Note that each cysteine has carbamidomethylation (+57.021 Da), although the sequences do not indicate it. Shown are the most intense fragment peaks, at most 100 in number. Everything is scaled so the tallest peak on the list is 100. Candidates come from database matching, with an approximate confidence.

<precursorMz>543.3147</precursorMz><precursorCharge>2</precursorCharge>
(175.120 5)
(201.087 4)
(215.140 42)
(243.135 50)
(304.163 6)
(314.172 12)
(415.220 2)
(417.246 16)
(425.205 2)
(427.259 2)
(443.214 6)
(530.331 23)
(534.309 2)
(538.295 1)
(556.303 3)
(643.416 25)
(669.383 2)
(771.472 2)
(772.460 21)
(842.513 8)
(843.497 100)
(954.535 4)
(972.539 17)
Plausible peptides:
1. LEAQ(deam)LLLER (confidence 99%)
PTMs: deamidation on Q4
Elemental formula: C48H84N12O16
Theoretical neutral mass: 1084.6128 Da
Error: +1.9 ppm
Assignments: y1 = 175.12 | y2 = 304.16 | y3 = 417.25 | y4 = 530.33 | y5 = 643.42 | y6 = 772.46 | y7 = 843.50 | y8 = 972.54 | b2 = 243.14 | b3 = 314.17 | b4 = 443.21 | b5 = 556.30 | b6 = 669.38 | y8-H2O = 954.54 | b4-H2O = 425.21 | b5-H2O = 538.30 | a2 = 215.14 | a4 = 415.22 | p-H2O++ = 534.31 | internal EA = 201.09 | internal AQ(deam)LL = 427.26

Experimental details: Organism: Homo sapiens. Digestion protease: trypsin. Fragment ions were generated by HCD.